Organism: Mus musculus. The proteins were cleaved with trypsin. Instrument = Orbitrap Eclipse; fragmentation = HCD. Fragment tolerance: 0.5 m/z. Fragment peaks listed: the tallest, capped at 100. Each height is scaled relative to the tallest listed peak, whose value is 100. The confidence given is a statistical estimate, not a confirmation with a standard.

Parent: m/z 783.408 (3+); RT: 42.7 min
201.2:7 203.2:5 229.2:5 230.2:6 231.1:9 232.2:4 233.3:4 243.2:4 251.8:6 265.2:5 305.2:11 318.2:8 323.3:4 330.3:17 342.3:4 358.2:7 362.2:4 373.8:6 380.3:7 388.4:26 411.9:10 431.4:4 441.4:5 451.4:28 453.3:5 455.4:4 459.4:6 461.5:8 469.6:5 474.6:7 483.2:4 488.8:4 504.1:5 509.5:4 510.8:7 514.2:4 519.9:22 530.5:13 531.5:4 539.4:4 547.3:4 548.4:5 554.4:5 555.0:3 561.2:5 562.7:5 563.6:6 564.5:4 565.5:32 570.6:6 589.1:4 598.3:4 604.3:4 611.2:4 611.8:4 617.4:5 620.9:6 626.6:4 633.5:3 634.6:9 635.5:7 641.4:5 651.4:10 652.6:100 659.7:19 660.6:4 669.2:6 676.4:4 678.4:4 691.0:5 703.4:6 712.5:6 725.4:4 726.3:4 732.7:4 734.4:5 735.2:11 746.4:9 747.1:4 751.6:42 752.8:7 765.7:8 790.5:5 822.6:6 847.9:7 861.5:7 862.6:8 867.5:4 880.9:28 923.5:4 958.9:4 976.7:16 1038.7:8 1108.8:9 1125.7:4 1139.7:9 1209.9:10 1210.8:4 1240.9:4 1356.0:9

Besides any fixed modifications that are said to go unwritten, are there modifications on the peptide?
Yes, namely a TMTpro tag on K5 and a TMTpro tag on K15.

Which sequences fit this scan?
DDSPK(+304.21)EYTDLEVSNK(+304.21) (confidence 99%)

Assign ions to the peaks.
m/z 203.2: a2
m/z 231.1: b2
m/z 318.2: b3
m/z 451.4: y1
m/z 555.0: y7++
m/z 565.5: y2
m/z 570.6: b7++
m/z 634.6: y3-H2O
m/z 652.6: y3
m/z 735.2: b10++
m/z 751.6: y4
m/z 752.8: y4 iso1
m/z 862.6: y5-H2O
m/z 880.9: y5
m/z 976.7: b6
m/z 1108.8: y7
m/z 1139.7: b7
m/z 1209.9: y8
m/z 1210.8: y8 iso1
m/z 1240.9: b8
m/z 1356.0: b9 or y9-NH3

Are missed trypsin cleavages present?
Yes: after K5 (1 in all).